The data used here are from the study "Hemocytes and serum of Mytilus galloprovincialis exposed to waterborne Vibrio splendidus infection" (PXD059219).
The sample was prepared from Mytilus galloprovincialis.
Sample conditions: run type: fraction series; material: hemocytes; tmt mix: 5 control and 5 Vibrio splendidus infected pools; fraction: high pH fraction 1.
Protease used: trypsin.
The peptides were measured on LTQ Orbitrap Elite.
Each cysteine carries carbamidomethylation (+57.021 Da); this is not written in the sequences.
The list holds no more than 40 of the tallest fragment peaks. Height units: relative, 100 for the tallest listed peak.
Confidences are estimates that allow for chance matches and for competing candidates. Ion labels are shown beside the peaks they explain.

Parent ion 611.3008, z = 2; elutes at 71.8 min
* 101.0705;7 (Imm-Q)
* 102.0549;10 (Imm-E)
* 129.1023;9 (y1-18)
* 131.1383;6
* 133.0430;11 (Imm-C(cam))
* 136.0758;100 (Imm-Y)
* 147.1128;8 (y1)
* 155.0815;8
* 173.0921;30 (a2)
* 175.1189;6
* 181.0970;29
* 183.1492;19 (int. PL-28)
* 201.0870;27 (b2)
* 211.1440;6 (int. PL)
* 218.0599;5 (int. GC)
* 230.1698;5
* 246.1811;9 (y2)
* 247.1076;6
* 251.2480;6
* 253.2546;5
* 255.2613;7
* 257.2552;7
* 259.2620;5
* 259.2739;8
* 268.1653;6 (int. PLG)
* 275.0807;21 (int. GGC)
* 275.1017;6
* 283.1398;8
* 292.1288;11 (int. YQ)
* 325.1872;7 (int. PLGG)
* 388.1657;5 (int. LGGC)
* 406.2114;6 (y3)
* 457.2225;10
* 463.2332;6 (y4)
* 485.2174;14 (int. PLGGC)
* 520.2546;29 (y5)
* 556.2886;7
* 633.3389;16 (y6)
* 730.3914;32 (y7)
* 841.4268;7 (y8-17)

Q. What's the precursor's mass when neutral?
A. Computed: 1220.587 Da. Method: (m/z − 1.00728) × 2.

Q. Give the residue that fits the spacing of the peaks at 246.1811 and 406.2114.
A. The residue matching the gap of 160.0303 is cysteine (C) with carbamidomethylation, residue mass 160.0306.

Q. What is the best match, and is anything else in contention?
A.
1. AEYQPLGGCVK 99%

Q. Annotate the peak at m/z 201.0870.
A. The signal at m/z 201.0870 corresponds to b2, namely the first 2 residues (AE), charge 1+.

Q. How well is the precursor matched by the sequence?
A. The m/z should be 611.3003 in theory, so the error is +0.9 ppm.

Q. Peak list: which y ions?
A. y1, y2, y3, y4, y5, y6 and y7.

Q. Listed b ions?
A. b2.